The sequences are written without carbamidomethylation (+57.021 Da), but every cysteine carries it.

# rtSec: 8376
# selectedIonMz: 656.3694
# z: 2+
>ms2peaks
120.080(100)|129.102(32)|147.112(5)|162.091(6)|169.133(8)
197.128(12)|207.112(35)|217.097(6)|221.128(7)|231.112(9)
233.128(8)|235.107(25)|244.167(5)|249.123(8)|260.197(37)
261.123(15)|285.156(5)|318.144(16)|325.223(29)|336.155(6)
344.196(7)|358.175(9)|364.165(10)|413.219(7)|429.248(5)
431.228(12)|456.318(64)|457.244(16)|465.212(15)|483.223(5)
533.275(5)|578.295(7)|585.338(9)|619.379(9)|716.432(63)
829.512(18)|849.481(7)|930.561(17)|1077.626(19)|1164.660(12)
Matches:
  FSFTLPYPVKI, 99%
Molecular formula: C67H98N12O15; Calculated monoisotopic mass: 1310.7275 Da; Error: -2.4 ppm; Matched intensity: 86%; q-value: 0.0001; Source protein: Very-long-chain (3R)-3-hydroxyacyl-CoA dehydratase 3 (HACD3, Q9P035); Location: 310-320; Peptide ends: one end was not made by the enzyme
What each peak is: 260.197 [y2] | 456.318 [y4] | 619.379 [y5] | 716.432 [y6] | 829.512 [y7] | 930.561 [y8] | 1077.626 [y9] | 1164.660 [y10] | 235.107 [b2] | 483.223 [b4] | 217.097 [b2-H2O] | 364.165 [b3-H2O] | 465.212 [b4-H2O] | 578.295 [b5-H2O] | 207.112 [a2] | 169.133 [internal PV-CO] | 197.128 [internal PV] | 221.128 [internal FT-CO] | 231.112 [internal FT-H2O] | 233.128 [internal PY-CO] | 249.123 [internal FT] | 261.123 [internal PY] | 318.144 [internal SFT-H2O] | 325.223 [internal PVK] | 336.155 [internal SFT] | 358.175 [internal PYP] | 457.244 [internal PYPV] | 585.338 [internal PYPVK] | 120.080 [imm(F)]

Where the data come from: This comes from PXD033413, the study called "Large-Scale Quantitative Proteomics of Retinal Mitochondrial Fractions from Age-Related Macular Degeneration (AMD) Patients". The sample is from Homo sapiens. Label-free quantitative proteomics of organelle (mitochondria)-enriched fractions of retinal pigment epithelium from human donor eyes, comparing donors without AMD (Minnesota Grading System stage 1) with donors with early AMD (stage 2). The aim is to find dysregulation of the RPE mitochondrial proteome during the transition from healthy aging to early AMD. Conditions of this sample: material: retinal pigment epithelium, organelle-enriched fraction; clinical group: early AMD (Minnesota Grading System stage 2). Proteins were subjected to digestion with trypsin. Mass spectrometer: Orbitrap Fusion Lumos.